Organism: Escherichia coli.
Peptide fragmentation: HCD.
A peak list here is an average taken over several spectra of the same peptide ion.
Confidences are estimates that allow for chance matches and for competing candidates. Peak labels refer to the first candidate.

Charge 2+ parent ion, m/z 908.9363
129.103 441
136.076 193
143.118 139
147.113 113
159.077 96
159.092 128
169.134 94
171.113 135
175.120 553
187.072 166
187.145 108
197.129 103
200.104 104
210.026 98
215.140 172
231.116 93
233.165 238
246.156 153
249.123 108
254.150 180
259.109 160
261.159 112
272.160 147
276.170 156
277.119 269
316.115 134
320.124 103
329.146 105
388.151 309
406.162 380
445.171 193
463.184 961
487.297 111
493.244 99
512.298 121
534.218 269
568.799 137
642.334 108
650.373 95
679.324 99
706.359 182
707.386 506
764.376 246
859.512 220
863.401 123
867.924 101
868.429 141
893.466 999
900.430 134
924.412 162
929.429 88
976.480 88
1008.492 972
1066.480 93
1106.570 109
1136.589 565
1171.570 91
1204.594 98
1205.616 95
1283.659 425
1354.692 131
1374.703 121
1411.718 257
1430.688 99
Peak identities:
y1 +R 175.120
y2 +A 246.156
y4 +QL 487.297
y6 +GY 707.386
y7 +W 893.466
y8 +D 1008.492
y9 +K 1136.589
y9 2+ 568.799
y10 +F 1283.659
y10 2+ 642.334
y11 +A 1354.692
y12 +G 1411.718
y12 2+ 706.359
b2 +[+27.9949]-FT 277.119
b3 +E 406.162
b4 +G 463.184
b5 +A 534.218
b8 +FKD 924.412
b2-H2O 259.109
b3-H2O 388.151
b4-H2O 445.171
a2 249.123
precursor-NH3 2+ 900.430
internal EG-CO 159.077
internal EG 187.072
internal FK 276.170
imm Y 136.076
imm W 159.092
Peptide call: [+27.9949]-FTEGAFKDWGYQLAR (85%); alternatively FT[+27.9949]EGAFKDWGYQLAR (15%)
The site of the modification is ambiguous.
Intensity explained: 65% | Cleavages seen: 11 of 14 | Source protein: Isocitrate dehydrogenase [NADP] (icd, P08200) | Protein's organism: Escherichia coli | Stretches of unproven order: F1-T2, G10-Y11, Q12-L13